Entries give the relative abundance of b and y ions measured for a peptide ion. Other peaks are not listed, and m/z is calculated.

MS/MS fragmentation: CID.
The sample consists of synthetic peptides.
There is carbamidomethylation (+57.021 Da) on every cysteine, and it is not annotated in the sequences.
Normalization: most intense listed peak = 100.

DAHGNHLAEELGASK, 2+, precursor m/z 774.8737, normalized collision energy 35
234.145 4% (y2)
305.182 2% (y3)
324.130 10% (b3)
362.203 12% (y4)
381.152 4% (b4)
473.212 1% (b9(2+))
475.287 17% (y5)
495.195 9% (b5)
527.780 1% (y10(2+))
537.734 5% (b10(2+))
584.801 1% (y11(2+))
594.276 6% (b11(2+))
604.330 16% (y6)
613.312 10% (y12(2+))
622.786 17% (b12(2+))
632.254 13% (b6)
658.305 14% (b13(2+))
681.842 100% (y13(2+))
701.821 13% (b14(2+))
717.360 66% (y14(2+))
733.373 11% (y7)
745.338 18% (b7)
804.410 26% (y8)
816.375 11% (b8)
917.494 23% (y9)
945.417 15% (b9)
1054.553 24% (y10)
1074.460 21% (b10)
1168.596 13% (y11)
1187.544 17% (b11)
1225.617 40% (y12)
1244.565 8% (b12)
1315.603 13% (b13)
1402.635 3% (b14)

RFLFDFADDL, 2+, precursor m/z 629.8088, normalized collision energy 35
247.129 12% (y2)
304.177 2% (b2)
362.156 7% (y3)
413.716 2% (b6(2+))
417.261 11% (b3)
433.193 10% (y4)
449.235 19% (b7(2+))
506.748 27% (b8(2+))
564.329 100% (b4)
580.261 19% (y5)
679.356 20% (b5)
695.288 10% (y6)
826.425 25% (b6)
842.357 8% (y7)
897.462 30% (b7)
955.441 1% (y8)
1012.489 40% (b8)
1127.516 29% (b9)

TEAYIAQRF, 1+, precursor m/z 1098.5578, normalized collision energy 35
465.198 4% (b4)
521.283 3% (y4)
578.282 3% (b5)
634.367 2% (y5)
649.319 2% (b6)
797.430 2% (y6)
868.468 100% (y7)
933.479 22% (b8)
997.510 3% (y8)

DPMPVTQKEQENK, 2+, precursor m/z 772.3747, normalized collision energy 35
261.156 1% (y2)
344.127 1% (b3)
518.257 1% (y4)
600.815 32% (y10(2+))
647.299 2% (y5)
666.335 9% (y11(2+))
714.861 100% (y12(2+))
903.453 1% (y7)
1004.501 4% (y8)
1200.622 11% (y10)
1283.594 2% (b11)

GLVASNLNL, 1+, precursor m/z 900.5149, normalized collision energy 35
270.181 3% (b3)
341.218 3% (b4)
359.229 3% (y3)
428.250 4% (b5)
473.272 7% (y4)
542.293 14% (b6)
560.304 19% (y5)
631.341 32% (y6)
655.377 100% (b7)
730.409 21% (y7)
769.420 48% (b8)

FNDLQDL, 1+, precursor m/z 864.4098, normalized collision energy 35
262.119 2% (b2)
375.187 16% (y3)
377.146 21% (b3)
488.271 12% (y4)
490.230 27% (b4)
603.298 8% (y5)
618.288 82% (b5)
717.341 7% (y6)
733.315 100% (b6)

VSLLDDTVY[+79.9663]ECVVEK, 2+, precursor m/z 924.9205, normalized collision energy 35
276.155 3% (y2)
300.192 3% (b3)
375.224 11% (y3)
413.276 9% (b4)
474.292 4% (y4)
503.701 2% (y7(2+))
528.303 12% (b5)
553.235 4% (y8(2+))
603.759 3% (y9(2+))
634.323 17% (y5)
643.330 10% (b6)
661.273 3% (y10(2+))
718.786 5% (y11(2+))
744.377 12% (b7)
763.365 16% (y6)
775.328 15% (y12(2+))
831.870 22% (y13(2+))
843.446 18% (b8)
875.386 41% (y14(2+))
1006.395 100% (y7)
1086.475 8% (b9)
1105.464 32% (y8)
1206.511 41% (y9)
1215.518 7% (b10)
1321.538 36% (y10)
1375.549 5% (b11)
1436.565 51% (y11)
1474.617 11% (b12)
1549.649 11% (y12)
1573.686 9% (b13)
1662.733 1% (y13)
1702.728 7% (b14)